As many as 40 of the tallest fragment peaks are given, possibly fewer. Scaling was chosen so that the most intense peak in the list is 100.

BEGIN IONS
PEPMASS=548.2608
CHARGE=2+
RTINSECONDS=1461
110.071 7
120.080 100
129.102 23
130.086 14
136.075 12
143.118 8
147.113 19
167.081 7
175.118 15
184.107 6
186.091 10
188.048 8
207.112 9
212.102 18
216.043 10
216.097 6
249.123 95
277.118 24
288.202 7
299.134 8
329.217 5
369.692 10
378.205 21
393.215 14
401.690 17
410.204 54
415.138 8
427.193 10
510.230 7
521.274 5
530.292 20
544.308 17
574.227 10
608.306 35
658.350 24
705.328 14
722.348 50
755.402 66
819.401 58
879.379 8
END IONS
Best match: FEPNSQM[+15.9949]VK, 0.99
Molecular formula: C47H74N12O16S
Calculated monoisotopic mass: 1094.5066 Da
Precursor mass error: +0.4 ppm
From protein: Tubulin alpha-8 chain (TUBA8, Q9NY65)
Location: 296-304
Residues whose order the peaks leave open: F1-E2, M7-V8
Matched peaks: 120.080: F immonium; 129.102: y1-18; 130.086: y1-17; 147.113: y1; 184.107: internal-PN-28; 212.102: internal-PN; 216.097: internal-SQ; 249.123: a2; 277.118: b2; 299.134: internal-PNS; 329.217: y3-64; 378.205: y7-64^2; 393.215: y3; 401.690: y7-17^2; 410.204: y7^2; 427.193: internal-PNSQ; 521.274: y4; 544.308: y5-64; 574.227: internal-PNSQM[+15.9949]; 608.306: y5; 658.350: y6-64; 705.328: y6-17; 722.348: y6; 755.402: y7-64; 819.401: y7

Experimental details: Species: Homo sapiens. Ions fragmented via HCD.